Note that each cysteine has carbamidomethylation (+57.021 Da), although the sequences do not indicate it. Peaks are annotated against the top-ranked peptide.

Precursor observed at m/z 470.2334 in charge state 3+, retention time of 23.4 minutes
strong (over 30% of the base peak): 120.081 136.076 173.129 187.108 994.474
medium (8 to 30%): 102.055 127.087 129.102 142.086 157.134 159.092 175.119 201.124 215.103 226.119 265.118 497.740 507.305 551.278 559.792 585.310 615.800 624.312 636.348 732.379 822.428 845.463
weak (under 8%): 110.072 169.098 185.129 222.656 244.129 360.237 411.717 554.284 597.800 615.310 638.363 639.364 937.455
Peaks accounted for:
175.119,y1 +R
360.237,y3 +GK
507.305,y4 +F
636.348,y5 +E
822.428,y6 +W
411.717,y6^2+
937.455,y7 +D
994.474,y8 +G
497.740,y8^2+
554.284,y9^2+ +L
597.800,y10^2+ +S
215.103,b2 +DV
187.108,a2
173.129,int. SL-28
201.124,int. SL
102.055,E immonium
120.081,F immonium
159.092,W immonium
Best candidate: DVSLGDWEFGKR [0.99]
Elemental formula: C63H93N17O20
Calculated monoisotopic mass: 1407.6783 Da
Mass error: +0.1 ppm
Intensity explained: 62%
Cleavages seen: 9 of 11
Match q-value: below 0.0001
Protein: 182 kDa tankyrase-1-binding protein (TNKS1BP1, Q9C0C2)
Organism: Homo sapiens
Measured neutral mass: 1407.678 Da

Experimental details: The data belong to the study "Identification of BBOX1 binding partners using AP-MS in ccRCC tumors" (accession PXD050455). Organism of origin: Homo sapiens. The study tests whether BBOX1, a carnitine-synthesis hydroxylase that is underexpressed in clear cell renal cell carcinoma, acts as a tumor suppressor. HA-tag immunoprecipitation followed by mass spectrometry was run on xenograft tumors grown from ccRCC cells with or without BBOX1 expression, to find BBOX1 binding partners. Recorded for this sample: material: cell-derived xenograft tumor; extract: HA-agarose immunoprecipitate, tryptic digest. Proteins were subjected to digestion with trypsin. Instrument = Q Exactive HF; fragmentation = HCD.